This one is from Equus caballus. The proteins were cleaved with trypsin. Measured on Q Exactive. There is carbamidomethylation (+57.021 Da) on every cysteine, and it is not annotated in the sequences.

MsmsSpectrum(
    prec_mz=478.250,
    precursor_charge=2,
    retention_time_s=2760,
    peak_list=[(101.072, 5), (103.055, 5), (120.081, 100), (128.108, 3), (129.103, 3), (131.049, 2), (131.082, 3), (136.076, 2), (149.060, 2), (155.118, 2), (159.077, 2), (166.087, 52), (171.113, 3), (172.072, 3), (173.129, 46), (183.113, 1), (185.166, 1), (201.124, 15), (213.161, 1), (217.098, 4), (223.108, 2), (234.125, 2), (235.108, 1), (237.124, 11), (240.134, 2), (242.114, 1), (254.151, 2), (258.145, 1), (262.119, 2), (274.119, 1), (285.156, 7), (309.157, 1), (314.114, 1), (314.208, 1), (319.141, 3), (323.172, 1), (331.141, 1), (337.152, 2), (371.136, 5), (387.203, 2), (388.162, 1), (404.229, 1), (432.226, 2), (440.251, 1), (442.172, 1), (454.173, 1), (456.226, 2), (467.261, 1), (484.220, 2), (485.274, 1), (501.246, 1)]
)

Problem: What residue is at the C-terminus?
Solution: F (phenylalanine).

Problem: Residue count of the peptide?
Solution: It has 9 residues.

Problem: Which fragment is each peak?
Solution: y1 +F (166.087), y2 +A (237.124), b2 +TV (201.124), b3 +L (314.208), b5 +GN (485.274), b2-H2O (183.113), b5-H2O (467.261), a2 (173.129), internal-SA-CO (131.082), internal-SA (159.077), internal-LG (171.113), internal-GN (172.072), internal-VL-CO (185.166), internal-VL (213.161), internal-FS-H2O (217.098), internal-NF-CO (234.125), internal-FS (235.108), internal-NF (262.119), internal-LGN (285.156), internal-GNF (319.141), internal-LGNF (432.226), imm. F (120.081)

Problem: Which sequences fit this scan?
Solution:
1. TVLGNFSAF (98%)